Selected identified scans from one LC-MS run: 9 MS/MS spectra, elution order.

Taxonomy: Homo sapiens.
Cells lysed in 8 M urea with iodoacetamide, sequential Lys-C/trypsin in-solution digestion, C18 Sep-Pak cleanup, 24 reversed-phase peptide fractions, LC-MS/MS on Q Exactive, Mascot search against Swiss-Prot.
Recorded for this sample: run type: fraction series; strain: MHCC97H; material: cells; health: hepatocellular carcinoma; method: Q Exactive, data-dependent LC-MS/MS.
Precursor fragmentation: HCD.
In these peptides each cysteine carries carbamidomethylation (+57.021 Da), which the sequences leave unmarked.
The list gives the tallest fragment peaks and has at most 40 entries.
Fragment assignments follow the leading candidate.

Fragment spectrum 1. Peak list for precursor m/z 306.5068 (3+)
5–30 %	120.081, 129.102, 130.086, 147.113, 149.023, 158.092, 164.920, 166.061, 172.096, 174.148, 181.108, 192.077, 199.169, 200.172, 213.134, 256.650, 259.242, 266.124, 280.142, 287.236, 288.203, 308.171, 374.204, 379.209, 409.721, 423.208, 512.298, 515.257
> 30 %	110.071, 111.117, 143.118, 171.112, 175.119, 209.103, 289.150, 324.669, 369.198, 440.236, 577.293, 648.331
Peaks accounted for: y(1) = 175.119; y(3) = 369.198; y(4) = 440.236; y(5) = 577.293; y(5)++ = 289.150; y(6) = 648.331; y(6)++ = 324.669; y(7)++ = 374.204; y(8)++ = 409.721; b(2) = 171.112; y(1)-NH3 = 158.092; y(4)-NH3 = 423.208; a(2) = 143.118; int(AH-CO) = 181.108; int(AH) = 209.103; int(HAG) = 266.124; int(AHA) = 280.142; int(VAH) = 308.171; int(AVAH) = 379.209; H immonium = 110.071
Matches:
* VAVAHAGHR 99%

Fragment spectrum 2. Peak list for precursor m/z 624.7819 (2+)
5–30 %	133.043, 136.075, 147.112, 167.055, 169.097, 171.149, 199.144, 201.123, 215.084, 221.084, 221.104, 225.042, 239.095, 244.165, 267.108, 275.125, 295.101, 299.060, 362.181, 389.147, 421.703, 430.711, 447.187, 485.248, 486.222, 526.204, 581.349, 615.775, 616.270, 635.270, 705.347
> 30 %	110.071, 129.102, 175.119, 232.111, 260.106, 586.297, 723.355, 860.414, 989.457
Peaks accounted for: y(1) = 175.119; y(3) = 485.248; y(4) = 586.297; y(5) = 723.355; y(5)++ = 362.181; y(6) = 860.414; y(6)++ = 430.711; y(7) = 989.457; b(2) = 260.106; b(3) = 389.147; b(4) = 526.204; y(5)-H2O = 705.347; y(6)-H2O++ = 421.703; y(7)-H2O++ = 486.222; b(7)-H2O++ = 447.187; a(1) = 133.043; a(2) = 232.111; parent-H2O++ = 615.775; parent-NH3++ = 616.270; int(EH) = 267.108; int(HH) = 275.125; H immonium = 110.071; Y immonium = 136.075
Matches:
* CVEHHTFYR 99%

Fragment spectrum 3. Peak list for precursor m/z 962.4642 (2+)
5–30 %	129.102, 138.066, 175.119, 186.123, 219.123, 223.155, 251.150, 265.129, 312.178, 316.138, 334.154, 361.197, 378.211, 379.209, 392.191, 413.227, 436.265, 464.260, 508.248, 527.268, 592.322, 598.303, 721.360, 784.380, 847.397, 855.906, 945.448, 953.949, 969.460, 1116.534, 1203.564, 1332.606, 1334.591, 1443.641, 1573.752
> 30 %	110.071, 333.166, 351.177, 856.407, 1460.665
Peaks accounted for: y(1) = 175.119; y(2) = 312.178; y(3) = 413.227; y(4) = 527.268; y(5) = 598.303; y(6) = 784.380; y(8) = 969.460; y(9) = 1116.534; y(10) = 1203.564; y(11) = 1332.606; y(12) = 1460.665; y(13) = 1573.752; y(14)++ = 855.906; b(3) = 351.177; b(4) = 464.260; b(5) = 592.322; b(6) = 721.360; y(12)-NH3 = 1443.641; y(14)-NH3++ = 847.397; b(3)-H2O = 333.166; b(3)-NH3 = 334.154; a(2) = 186.123; a(4) = 436.265; parent-NH3++ = 953.949; int(HI-CO) = 223.155; int(HI) = 251.150; int(HIQ) = 379.209; int(HIQE) = 508.248; H immonium = 110.071; y(14)++ iso1 = 856.407
Matches:
* NVHIQESFGQWANTHR 99%

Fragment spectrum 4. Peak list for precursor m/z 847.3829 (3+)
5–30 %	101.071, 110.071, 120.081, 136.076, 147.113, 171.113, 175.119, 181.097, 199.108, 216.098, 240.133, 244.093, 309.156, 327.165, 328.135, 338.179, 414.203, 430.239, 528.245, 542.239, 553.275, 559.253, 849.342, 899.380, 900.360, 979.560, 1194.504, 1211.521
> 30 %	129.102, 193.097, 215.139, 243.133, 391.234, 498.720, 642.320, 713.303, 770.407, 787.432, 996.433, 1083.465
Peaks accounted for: y(1) = 175.119; y(2) = 338.179; y(4) = 553.275; y(5) = 713.303; y(6) = 899.380; y(7) = 996.433; y(7)++ = 498.720; y(8) = 1083.465; y(8)++ = 542.239; y(9) = 1211.521; b(2) = 243.133; y(9)-NH3 = 1194.504; a(2) = 215.139; int(PT-CO) = 171.113; int(PT-H2O) = 181.097; int(PT) = 199.108; int(TN) = 216.098; int(NE) = 244.093; int(PTQ-H2O) = 309.156; int(PTQ) = 327.165; Q immonium = 101.071; Y immonium = 136.076
Matches:
* LELTNETSENPTQSPWCSQYR 90%

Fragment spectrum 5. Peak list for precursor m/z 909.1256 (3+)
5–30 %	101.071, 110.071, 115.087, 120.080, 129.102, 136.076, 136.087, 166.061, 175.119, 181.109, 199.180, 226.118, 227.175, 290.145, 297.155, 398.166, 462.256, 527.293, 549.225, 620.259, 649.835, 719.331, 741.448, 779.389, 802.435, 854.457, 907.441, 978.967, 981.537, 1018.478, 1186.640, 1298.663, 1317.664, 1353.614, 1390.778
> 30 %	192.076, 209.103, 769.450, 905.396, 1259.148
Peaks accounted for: y(1) = 175.119; y(2) = 290.145; y(5) = 549.225; y(6) = 620.259; y(7) = 719.331; y(9) = 905.396; y(10) = 1018.478; y(20)++ = 978.967; y(25)++ = 1259.148; b(2) = 209.103; b(4) = 462.256; b(7) = 769.450; b(17)++ = 854.457; b(12)-H2O = 1186.640; a(2) = 181.109; a(7) = 741.448; H immonium = 110.071; F immonium = 120.080
Matches:
* AHPRPPLPPGPSPASTFLGEVASGDDR 90%

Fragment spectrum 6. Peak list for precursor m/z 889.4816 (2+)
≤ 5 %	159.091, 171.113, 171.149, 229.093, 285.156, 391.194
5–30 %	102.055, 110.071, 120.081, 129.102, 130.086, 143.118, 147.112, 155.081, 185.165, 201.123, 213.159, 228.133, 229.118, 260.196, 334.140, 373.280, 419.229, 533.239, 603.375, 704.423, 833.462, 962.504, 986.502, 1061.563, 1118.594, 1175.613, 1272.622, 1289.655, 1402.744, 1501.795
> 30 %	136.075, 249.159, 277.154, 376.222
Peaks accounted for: y(1) = 147.112; y(2) = 260.196; y(3) = 373.280; y(5) = 603.375; y(6) = 704.423; y(7) = 833.462; y(8) = 962.504; y(9) = 1061.563; y(10) = 1118.594; y(12) = 1289.655; y(13) = 1402.744; y(14) = 1501.795; b(2) = 277.154; b(3) = 376.222; y(1)-H2O = 129.102; y(1)-NH3 = 130.086; y(12)-NH3 = 1272.622; a(2) = 249.159; int(IV-CO) = 185.165; int(VE-CO) = 201.123; int(IV) = 213.159; int(IN) = 228.133; int(NGG) = 229.093; int(VE) = 229.118; int(ING) = 285.156; E immonium = 102.055; Y immonium = 136.075
Matches:
* YIVINGGVEETTELLK 99%

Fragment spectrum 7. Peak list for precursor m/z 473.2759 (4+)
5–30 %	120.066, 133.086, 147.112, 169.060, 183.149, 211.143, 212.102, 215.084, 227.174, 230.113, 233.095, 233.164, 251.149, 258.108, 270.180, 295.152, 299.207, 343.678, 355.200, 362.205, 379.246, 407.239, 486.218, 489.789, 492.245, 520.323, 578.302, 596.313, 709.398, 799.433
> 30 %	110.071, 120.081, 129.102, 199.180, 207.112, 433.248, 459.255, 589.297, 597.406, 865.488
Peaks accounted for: y(1) = 147.112; y(3) = 362.205; y(4) = 459.255; y(5) = 596.313; y(6) = 709.398; y(6)++ = 355.200; y(8) = 865.488; y(8)++ = 433.248; y(9)++ = 489.789; b(4) = 492.245; b(5) = 589.297; b(5)++ = 295.152; b(6)++ = 343.678; b(7) = 799.433; y(1)-H2O = 129.102; y(5)-H2O = 578.302; a(2) = 207.112; int(PL-CO) = 183.149; int(LL-CO) = 199.180; int(PL) = 211.143; int(PN) = 212.102; int(LL) = 227.174; int(LH) = 251.149; int(LGV) = 270.180; int(GVLH) = 407.239; H immonium = 110.071; F immonium = 120.081
Matches:
* SFKEPPLLLGVLHPNTK 99%

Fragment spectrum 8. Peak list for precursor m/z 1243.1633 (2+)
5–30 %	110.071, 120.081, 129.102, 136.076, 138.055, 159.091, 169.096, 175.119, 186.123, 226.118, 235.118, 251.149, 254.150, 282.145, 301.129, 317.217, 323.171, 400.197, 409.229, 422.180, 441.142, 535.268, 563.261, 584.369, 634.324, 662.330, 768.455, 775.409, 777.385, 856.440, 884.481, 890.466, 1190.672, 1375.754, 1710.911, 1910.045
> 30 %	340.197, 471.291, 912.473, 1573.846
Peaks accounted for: y(1) = 175.119; y(3) = 409.229; y(11) = 1375.754; y(13) = 1573.846; y(14) = 1710.911; b(3) = 301.129; b(4) = 400.197; b(5) = 563.261; b(6) = 662.330; b(7) = 775.409; b(8) = 912.473; a(5) = 535.268; a(8) = 884.481; int(HP) = 235.118; int(LH) = 251.149; H immonium = 110.071; Y immonium = 136.076; W immonium = 159.091
Matches:
* GGWVYVLHPTPELWTLNLPHR 90%

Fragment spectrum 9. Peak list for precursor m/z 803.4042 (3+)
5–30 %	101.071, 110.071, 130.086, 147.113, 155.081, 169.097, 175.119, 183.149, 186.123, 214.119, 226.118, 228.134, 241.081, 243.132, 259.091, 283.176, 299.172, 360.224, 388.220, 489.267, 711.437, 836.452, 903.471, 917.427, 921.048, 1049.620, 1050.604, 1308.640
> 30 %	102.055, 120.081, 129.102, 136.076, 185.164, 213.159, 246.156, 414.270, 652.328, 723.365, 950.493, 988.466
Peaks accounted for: y(1) = 147.113; y(4) = 489.267; y(5) = 652.328; y(6) = 723.365; y(7) = 836.452; y(8) = 950.493; b(2) = 213.159; b(3) = 360.224; b(9) = 917.427; b(10) = 988.466; y(1)-H2O = 129.102; y(1)-NH3 = 130.086; a(2) = 185.164; int(VN-CO) = 186.123; int(VN) = 214.119; int(NL) = 228.134; int(EE-H2O) = 241.081; int(IE) = 243.132; int(EE) = 259.091; int(NAI) = 299.172; E immonium = 102.055; F immonium = 120.081; Y immonium = 136.076
Matches:
* VLFDAADANAIEEVNLAYENVK 90%